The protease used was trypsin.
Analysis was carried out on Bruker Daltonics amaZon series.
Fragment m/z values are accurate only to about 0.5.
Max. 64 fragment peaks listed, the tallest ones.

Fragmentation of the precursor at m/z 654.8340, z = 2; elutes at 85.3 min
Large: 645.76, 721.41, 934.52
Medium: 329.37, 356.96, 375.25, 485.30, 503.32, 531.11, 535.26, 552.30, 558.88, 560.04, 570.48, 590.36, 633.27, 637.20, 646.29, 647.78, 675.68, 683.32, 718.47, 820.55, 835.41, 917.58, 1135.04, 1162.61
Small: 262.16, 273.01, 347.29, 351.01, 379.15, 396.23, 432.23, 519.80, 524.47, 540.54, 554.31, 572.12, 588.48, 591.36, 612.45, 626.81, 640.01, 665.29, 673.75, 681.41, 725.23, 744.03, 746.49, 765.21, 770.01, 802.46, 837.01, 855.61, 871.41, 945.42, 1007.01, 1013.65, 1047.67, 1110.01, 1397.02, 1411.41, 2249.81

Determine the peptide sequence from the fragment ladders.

Precursor: m/z 654.8340; charge: 2+; neutral mass: 1307.653 Da.

y series read C-terminus first; origin at water plus a proton (19.018):
y 503.32: +484.30 = residues left unassigned
y 590.36: +87.04 = S
y 721.41: +131.05 = M
y 820.55: +99.14 = V
y 934.52: +113.97 = possibly N, or G + G
y 1047.67: +113.15 = L/I
MH+ minus the last y ion: 260.99 = possibly C(+57.02) + T, or F + N, or M(+15.99) + N (order not shown)

From a start of one proton (1.007), the b ions read from the N-terminal end:
b 432.23: +431.22 = residues left unassigned
b 588.48: +156.25 = possibly R, or G + V (order not shown)
b 1162.61: +574.13 = residues left unassigned
How far from the last b ion to MH+ minus water? 128.04 = K/Q

Joining the ladders at b 432.23 and y 934.52: 57.08 = G
Joining the ladders at b 432.23 and y 820.55: 56.89 = G
Joining the ladders at b 1162.61 and y 503.32: 356.26 = residues left unassigned

That gives (260.99 Da)LGGVMS(356.26 Da)(K/Q); these steps do not settle the rest. I and L are not distinguished.

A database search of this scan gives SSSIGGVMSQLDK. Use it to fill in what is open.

260.99 Da is SSS, whose residues add up to 261.096.
356.26 Da is QLD, whose residues add up to 356.170.
Calculated mass 1307.639 Da; observed 1307.653 Da.

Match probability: 99%
Fragment ions:
- 503.32: y4
- 590.36: y5
- 721.41: y6
- 820.55: y7
- 934.52: y9
- 1047.67: y10
- 524.47: y10++
- 432.23: b5
- 588.48: b7
- 1162.61: b12
- 485.30: y4-H2O
- 802.46: y7-H2O
- 558.88: y11-H2O++
- 347.29: a4
- 262.16: b3 or y2
- 375.25: y3 or b4
- 917.58: y9-NH3 or b10-NH3
- 645.76: parent-H2O++
- 591.36: y5 isotope